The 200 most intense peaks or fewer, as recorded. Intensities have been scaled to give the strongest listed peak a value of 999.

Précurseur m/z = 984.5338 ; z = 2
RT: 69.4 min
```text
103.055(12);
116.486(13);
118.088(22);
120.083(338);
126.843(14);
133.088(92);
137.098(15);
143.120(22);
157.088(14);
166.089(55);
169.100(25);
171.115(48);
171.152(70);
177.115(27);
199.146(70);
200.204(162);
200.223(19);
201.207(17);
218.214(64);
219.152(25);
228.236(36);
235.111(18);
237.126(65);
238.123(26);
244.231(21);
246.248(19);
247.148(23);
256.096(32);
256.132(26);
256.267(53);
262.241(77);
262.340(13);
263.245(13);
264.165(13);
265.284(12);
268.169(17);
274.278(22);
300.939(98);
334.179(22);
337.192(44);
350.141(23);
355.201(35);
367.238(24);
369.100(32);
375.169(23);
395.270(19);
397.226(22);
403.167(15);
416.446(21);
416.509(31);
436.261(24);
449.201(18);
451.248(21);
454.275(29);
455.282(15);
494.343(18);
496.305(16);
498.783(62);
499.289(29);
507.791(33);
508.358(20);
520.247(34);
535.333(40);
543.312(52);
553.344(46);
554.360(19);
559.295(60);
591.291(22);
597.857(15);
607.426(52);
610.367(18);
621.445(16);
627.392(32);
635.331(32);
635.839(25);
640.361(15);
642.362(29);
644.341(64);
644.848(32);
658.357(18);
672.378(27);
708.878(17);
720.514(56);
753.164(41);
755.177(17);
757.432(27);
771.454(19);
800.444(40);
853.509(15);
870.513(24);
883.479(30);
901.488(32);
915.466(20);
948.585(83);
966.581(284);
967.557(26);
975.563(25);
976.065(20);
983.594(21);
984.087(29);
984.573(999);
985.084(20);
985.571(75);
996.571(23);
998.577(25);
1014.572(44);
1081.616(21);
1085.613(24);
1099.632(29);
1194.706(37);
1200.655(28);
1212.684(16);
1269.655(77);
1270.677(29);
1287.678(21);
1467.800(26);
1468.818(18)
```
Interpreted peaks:
120.083	imm F
166.089	y1
171.152	a2
199.146	b2
237.126	y2
238.123	int PAS-H2O
256.132	int PAS
268.169	int VPA
334.179	int SFV
350.141	int DSF
355.201	int VPAS
367.238	b4
436.261	b5-H2O
454.275	b5
455.282	b5 iso1
535.333	b6-H2O
553.344	b6
559.295	int PASVGF
610.367	b7
757.432	b8
870.513	b9
998.577	b10
1081.616	b11-H2O
1099.632	b11
1194.706	b12-H2O
1467.800	b15-H2O
ID: VVPASVGFLQTIADSFVAF
Probability: 90%
Alternatives: none
Modified residues: none; Elemental formula: C94H142N20O26; Calculated monoisotopic mass: 1967.0404 Da; Error: +6.4 ppm; Share of listed intensity explained: 23%; Cleavages seen: 11 of 18; Organism: Carnobacterium maltaromaticum; Precursor neutral mass: 1967.053 Da; Cleavage: one end was not made by the enzyme; Stretches of unproven order: P3-A4, I12-V17

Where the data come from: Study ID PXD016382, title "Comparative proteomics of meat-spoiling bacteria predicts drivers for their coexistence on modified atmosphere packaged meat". Recorded for this sample: material: bacterial cells; medium: meat simulation medium; time: exponential growth phase. Proteins were proteolysed with trypsin. Peptides were fragmented with HCD and the spectra were recorded on Q Exactive HF-X.